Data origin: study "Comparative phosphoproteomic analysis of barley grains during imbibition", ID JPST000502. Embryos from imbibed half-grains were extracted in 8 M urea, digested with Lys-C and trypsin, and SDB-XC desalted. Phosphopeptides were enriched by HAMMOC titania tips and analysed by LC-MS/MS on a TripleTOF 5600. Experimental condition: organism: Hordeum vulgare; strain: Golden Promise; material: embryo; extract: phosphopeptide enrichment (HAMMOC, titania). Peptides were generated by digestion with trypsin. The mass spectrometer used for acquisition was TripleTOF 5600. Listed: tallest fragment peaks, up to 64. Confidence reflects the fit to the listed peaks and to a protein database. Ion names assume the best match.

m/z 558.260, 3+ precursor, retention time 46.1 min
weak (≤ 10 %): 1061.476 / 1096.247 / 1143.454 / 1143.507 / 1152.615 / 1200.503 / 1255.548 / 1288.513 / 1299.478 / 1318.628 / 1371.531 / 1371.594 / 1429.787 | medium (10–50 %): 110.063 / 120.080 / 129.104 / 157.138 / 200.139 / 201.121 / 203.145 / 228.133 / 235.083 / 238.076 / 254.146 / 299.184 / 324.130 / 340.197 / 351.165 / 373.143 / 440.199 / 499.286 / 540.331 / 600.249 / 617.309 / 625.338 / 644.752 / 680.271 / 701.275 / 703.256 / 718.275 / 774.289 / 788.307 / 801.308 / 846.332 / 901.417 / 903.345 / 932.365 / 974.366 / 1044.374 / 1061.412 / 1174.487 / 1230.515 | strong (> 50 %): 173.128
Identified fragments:
903.345 y5
974.366 y6 +A
1061.412 y7 +S
1174.487 y8 +L
1288.513 y9 +N
201.121 b2 +SL
499.286 b5 +IAN
1044.374 y7-NH3
173.128 a2
Sequence: SLIANLSAANC[Glutathione]YK
Assignment confidence: 0.85
Other candidates: something unlisted - 0.15
PTMs: glutathionylation on C11 | Molecular formula: C69H113N19O25S2 | Monoisotopic mass: 1671.7596 Da | Share of listed intensity explained: 31% | Bonds covered: 6 of 12 | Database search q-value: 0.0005 | Residues the ladder does not order: S1-L2, I3-A4, A9-K13